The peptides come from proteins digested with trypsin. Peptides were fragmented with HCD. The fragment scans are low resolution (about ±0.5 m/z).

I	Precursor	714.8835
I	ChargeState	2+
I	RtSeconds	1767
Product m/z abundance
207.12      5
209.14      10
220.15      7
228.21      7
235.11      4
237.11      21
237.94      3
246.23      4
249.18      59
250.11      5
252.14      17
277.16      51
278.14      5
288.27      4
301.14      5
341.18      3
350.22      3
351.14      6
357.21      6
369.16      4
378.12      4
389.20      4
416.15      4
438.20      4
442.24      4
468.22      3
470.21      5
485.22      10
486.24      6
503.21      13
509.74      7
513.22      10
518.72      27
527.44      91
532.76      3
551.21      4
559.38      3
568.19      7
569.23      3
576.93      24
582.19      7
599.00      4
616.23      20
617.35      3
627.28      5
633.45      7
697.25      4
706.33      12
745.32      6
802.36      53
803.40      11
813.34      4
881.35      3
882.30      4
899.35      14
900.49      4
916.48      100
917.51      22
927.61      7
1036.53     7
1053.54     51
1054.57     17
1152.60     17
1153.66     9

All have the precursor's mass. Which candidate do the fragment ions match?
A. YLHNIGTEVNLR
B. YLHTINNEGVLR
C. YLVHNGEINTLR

Answer: C (YLVHNGEINTLR).

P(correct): 99%
Fragment assignments:
- 916.48: y8
- 527.44: y9^2
- 249.18: a2
- 802.36: y7
- 277.16: b2
- 1053.54: y9
- 576.93: y10^2
- 917.51: y8 13C
- 616.23: y5
- 1054.57: y9 13C
- 1152.60: y10
- 899.35: y8-17
- 503.21: y4
- 803.40: y7 13C
- 485.22: a4 or y4-18
- 513.22: b4
- 1153.66: y10 13C
- 1036.53: y9-17
- 633.45: y11^2
- 745.32: y6
- 627.28: b5
- 900.49: y8-17 13C
- 288.27: y2
- 389.20: y3
- 813.34: b7
- 617.35: y5 13C